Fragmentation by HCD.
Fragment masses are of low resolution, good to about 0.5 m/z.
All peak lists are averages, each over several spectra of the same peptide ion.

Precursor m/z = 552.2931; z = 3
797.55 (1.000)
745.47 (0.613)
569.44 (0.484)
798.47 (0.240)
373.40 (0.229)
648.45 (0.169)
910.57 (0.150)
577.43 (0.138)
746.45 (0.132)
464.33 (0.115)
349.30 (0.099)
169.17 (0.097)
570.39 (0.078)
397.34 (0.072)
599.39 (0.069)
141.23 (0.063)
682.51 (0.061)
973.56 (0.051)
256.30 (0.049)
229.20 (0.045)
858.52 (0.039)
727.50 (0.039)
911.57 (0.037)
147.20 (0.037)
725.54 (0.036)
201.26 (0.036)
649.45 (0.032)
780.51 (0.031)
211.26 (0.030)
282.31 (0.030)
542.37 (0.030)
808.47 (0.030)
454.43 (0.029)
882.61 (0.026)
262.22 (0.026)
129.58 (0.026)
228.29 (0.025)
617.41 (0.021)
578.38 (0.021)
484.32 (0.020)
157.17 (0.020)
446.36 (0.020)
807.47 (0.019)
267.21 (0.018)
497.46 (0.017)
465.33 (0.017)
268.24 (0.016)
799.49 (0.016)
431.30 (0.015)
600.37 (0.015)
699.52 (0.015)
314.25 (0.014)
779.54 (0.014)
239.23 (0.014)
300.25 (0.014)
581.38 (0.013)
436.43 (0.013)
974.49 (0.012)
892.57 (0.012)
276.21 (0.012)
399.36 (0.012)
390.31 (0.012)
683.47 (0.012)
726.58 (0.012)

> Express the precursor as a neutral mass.
The value is 1653.857 Da, the product of (m/z − 1.00728) and 3.

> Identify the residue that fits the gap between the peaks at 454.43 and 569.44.
The difference is 115.01, which corresponds to aspartate (D), residue mass 115.03.

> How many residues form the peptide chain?
Length: 15 residues.

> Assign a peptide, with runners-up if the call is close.
* RVPTDIDLPAIDSDK, firm

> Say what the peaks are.
797.55 b(7) | 745.47 y(7) | 569.44 b(5) | 798.47 b(7) isotope | 373.40 y(7)²⁺ | 648.45 y(6) | 910.57 b(8) | 577.43 y(5) | 746.45 y(7) isotope | 464.33 y(4) | 349.30 y(3) | 570.39 b(5) isotope | 682.51 b(6) | 973.56 y(9) | 256.30 b(2) | 858.52 y(8) | 727.50 y(7)-H2O | 911.57 b(8) isotope | 147.20 y(1) | 649.45 y(6) isotope | 780.51 b(7)-NH3 | 454.43 b(4) | 262.22 y(2) | 228.29 a(2) | 578.38 y(5) isotope | 465.33 y(4) isotope | 974.49 y(9) isotope | 683.47 b(6) isotope

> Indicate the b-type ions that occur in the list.
b2, b4, b5, b6, b7 and b8.

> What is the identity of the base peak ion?
Assignment for m/z 797.55: b(7), i.e. the first 7 residues (RVPTDID), charge 1+.